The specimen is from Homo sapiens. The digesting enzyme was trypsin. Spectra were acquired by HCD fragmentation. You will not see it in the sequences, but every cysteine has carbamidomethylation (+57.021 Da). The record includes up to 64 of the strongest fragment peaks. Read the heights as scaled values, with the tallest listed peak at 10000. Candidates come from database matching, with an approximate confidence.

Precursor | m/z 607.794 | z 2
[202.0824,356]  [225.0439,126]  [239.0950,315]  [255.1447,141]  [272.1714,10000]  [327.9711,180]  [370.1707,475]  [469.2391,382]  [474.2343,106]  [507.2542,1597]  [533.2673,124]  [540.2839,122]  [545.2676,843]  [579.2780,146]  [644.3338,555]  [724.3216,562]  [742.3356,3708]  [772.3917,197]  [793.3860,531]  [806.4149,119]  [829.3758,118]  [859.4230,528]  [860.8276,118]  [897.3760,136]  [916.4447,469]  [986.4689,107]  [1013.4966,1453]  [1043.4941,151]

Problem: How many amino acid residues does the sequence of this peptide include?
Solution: It contains 12 residues.

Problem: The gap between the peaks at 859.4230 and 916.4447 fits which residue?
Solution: A gap of 57.0217 fits glycine (G), residue mass 57.0215.

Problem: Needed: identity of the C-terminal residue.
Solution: R, that is, arginine.

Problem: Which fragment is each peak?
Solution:
272.1714 y2+
474.2343 y4+
545.2676 y5+
644.3338 y6+
772.3917 y7+
859.4230 y8+
916.4447 y9+
1013.4966 y10+
507.2542 y10++
202.0824 b2+
255.1447 y2-NH3+
370.1707 y3-NH3+
724.3216 b8-NH3+
469.2391 internal-PGSQV

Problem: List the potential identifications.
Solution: NSPGSQVASN[+0.9840]PR 99%

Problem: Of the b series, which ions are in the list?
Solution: b2.

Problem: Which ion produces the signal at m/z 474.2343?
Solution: The signal at m/z 474.2343 corresponds to y4+, namely the last 4 residues (SNPR), charge 1+.

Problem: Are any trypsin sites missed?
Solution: None.

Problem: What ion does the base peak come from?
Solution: Ion: y2+. m/z: 272.1714. Corresponds to the last 2 residues (PR), charge 1+.